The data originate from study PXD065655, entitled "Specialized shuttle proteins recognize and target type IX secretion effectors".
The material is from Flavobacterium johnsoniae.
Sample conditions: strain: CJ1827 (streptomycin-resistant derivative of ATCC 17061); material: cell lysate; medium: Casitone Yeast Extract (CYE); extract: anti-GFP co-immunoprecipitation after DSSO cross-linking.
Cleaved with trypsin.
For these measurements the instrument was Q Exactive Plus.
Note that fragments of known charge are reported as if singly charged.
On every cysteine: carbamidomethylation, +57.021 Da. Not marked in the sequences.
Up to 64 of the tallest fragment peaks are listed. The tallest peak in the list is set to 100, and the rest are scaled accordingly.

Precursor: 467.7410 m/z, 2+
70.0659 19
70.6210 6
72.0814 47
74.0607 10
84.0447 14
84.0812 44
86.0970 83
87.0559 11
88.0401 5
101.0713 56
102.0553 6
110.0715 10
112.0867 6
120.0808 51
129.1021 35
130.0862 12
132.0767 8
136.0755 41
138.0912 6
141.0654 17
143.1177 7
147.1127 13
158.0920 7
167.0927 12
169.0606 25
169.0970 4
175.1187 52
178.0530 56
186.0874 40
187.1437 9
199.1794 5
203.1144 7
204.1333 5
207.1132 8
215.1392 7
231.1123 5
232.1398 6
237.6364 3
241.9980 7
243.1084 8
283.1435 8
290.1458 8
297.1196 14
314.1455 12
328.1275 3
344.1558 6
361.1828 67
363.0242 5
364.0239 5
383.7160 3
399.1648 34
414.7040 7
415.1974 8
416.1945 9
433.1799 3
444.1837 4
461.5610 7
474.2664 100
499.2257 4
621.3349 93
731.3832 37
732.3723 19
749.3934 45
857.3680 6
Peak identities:
m/z 175.1187: y1 +R
m/z 290.1458: y2 +D
m/z 361.1828: y3 +A
m/z 474.2664: y4 +L
m/z 237.6364: y4++
m/z 621.3349: y5 +F
m/z 749.3934: y6 +Q
m/z 186.0874: b2 +AN
m/z 314.1455: b3 +Q
m/z 344.1558: y3-NH3
m/z 731.3832: y6-H2O
m/z 732.3723: y6-NH3
m/z 169.0606: b2-NH3
m/z 297.1196: b3-NH3
m/z 444.1837: b4-NH3
m/z 158.0920: a2
m/z 243.1084: int NQ
m/z 84.0447: imm Q-NH3
m/z 86.0970: imm L/I
m/z 87.0559: imm N
m/z 88.0401: imm D
m/z 101.0713: imm Q
m/z 112.0867: imm R-NH3
m/z 120.0808: imm F
Likeliest peptide: ANQFLADR (0.99)
Mods: none; Elemental formula: C40H63N13O13; Calculated monoisotopic mass: 933.4668 Da; Bond coverage: 6 of 7; Protein match: Methionine--tRNA ligase (metG, A5FLM7); Observed mass: 933.467 Da; Stretches of unproven order: A1-N2